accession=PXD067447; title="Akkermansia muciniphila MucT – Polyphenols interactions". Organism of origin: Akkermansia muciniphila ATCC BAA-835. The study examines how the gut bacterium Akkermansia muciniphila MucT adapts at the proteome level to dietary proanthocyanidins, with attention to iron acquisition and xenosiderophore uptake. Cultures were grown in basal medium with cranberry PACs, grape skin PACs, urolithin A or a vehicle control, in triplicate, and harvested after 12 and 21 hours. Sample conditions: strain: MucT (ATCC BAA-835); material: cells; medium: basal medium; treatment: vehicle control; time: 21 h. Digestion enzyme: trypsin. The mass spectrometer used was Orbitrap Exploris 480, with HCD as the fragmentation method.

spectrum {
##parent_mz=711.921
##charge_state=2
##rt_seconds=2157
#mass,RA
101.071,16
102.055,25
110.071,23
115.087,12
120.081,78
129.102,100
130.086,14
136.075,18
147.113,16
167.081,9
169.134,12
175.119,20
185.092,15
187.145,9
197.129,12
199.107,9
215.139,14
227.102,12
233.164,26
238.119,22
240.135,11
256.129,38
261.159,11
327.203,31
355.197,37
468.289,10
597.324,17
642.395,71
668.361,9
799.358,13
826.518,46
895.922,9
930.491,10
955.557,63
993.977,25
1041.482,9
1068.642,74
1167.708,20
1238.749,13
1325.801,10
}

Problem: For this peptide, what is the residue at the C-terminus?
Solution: Arginine, R.

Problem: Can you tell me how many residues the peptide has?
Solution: A total of 14 residues.

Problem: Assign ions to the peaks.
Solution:
- y(1) +R, 175.119
- y(6), 642.395
- y(8) +LA, 826.518
- y(9) +E, 955.557
- y(10) +L, 1068.642
- y(11) +V, 1167.708
- y(12) +A, 1238.749
- b(2) +PS, 185.092
- b(3) +A, 256.129
- b(4) +V, 355.197
- b(6) +LE, 597.324
- b(2)-H2O, 167.081
- b(3)-H2O, 238.119
- a(4), 327.203
- immonium E, 102.055

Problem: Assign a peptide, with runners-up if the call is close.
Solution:
1) PSAVLELAPGSILR | 0.98

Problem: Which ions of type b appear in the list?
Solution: b2, b3, b4 and b6.

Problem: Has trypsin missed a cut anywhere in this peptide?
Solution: Zero.

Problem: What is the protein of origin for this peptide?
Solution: Tyrosine--tRNA ligase (Amuc_0140, B2ULU0), residues 370 to 383.

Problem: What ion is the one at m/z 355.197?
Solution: The ion observed at m/z 355.197 is b(4). It represents the first 4 residues (PSAV), charge 1+.